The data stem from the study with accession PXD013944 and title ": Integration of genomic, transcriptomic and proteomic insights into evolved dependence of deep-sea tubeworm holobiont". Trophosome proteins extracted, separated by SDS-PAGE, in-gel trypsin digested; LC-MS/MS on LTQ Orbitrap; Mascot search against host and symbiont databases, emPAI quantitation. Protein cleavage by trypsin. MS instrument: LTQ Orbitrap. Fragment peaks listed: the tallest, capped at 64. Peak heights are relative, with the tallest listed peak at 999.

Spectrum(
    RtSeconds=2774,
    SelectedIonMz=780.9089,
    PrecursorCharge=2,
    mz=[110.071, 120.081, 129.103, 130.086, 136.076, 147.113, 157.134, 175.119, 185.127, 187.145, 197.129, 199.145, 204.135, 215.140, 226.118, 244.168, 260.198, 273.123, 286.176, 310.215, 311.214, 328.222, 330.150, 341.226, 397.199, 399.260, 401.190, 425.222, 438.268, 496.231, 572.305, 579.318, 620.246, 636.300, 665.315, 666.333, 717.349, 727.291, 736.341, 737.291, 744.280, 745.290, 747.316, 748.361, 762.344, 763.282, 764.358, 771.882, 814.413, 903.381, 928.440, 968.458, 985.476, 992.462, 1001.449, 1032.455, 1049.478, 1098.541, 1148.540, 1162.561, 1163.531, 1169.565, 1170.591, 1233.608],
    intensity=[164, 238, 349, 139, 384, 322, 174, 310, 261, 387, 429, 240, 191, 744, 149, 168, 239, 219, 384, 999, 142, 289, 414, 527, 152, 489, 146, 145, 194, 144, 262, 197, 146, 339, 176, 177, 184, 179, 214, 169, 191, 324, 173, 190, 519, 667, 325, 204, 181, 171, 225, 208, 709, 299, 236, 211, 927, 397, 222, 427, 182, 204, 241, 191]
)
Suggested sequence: LTLAIGNNQGM(+15.99)GDIK [0.99]
Modifications: oxidation on M11; Molecular formula: C65H113N19O23S; Mass error: +3.5 ppm; Bonds covered: 9 of 14; Observed mass: 1559.803 Da
Ions assigned: 129.10 y1-H2O, 130.09 y1-NH3, 147.11 y1, 187.15 a2, 197.13 b2-H2O, 215.14 b2, 260.20 y2, 286.18 internal-TLA, 310.22 b3-H2O, 328.22 b3, 399.26 b4, 572.31 y6-CH4SO, 636.30 y6, 665.32 y13-NH3 2+, 764.36 y7, 814.41 y8-CH4SO, 985.48 y10-CH4SO, 992.46 y9, 1032.46 y10-NH3, 1049.48 y10, 1162.56 y11, 1169.57 b12-NH3, 1233.61 y12